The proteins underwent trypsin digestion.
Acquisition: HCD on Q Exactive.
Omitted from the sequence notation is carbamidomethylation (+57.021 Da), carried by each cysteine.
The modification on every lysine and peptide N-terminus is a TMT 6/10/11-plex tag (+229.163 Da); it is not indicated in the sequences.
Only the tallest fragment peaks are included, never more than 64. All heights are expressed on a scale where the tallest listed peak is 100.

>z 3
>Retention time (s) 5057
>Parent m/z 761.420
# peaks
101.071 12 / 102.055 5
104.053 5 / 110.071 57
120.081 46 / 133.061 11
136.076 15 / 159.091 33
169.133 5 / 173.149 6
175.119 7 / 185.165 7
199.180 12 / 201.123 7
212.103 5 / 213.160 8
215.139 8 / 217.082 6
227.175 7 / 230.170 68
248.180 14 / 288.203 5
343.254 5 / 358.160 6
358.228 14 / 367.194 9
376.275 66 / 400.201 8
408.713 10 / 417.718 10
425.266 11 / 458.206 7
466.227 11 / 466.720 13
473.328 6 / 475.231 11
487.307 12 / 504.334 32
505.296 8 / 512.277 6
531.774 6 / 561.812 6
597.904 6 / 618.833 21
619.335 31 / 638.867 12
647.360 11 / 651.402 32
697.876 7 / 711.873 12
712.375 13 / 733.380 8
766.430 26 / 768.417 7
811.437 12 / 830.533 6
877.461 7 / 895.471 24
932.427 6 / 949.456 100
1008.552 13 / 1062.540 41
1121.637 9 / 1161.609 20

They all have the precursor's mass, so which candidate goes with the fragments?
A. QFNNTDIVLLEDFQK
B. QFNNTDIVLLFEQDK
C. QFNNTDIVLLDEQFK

Selected: A, QFNNTDIVLLEDFQK.

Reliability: 0.99
Fragment ions: 949.456: b6, 230.170: cleaved tag, 376.275: y1, 120.081: imm(F), 1062.540: b7, 504.334: y2, 651.402: y3, 619.335: b3, 766.430: y4, 895.471: y5, 1161.609: b8, 358.228: b1, 1008.552: y6, 199.180: int. LL-CO, 101.071: imm(Q), 487.307: y2-NH3, 1121.637: y7, 733.380: b4, 505.296: b2, 213.160: int. IV, 227.175: int. LL, 877.461: y5-H2O, 185.165: int. IV-CO, 358.160: int. LED, 932.427: b6-NH3, 217.082: int. TD, 102.055: imm(E)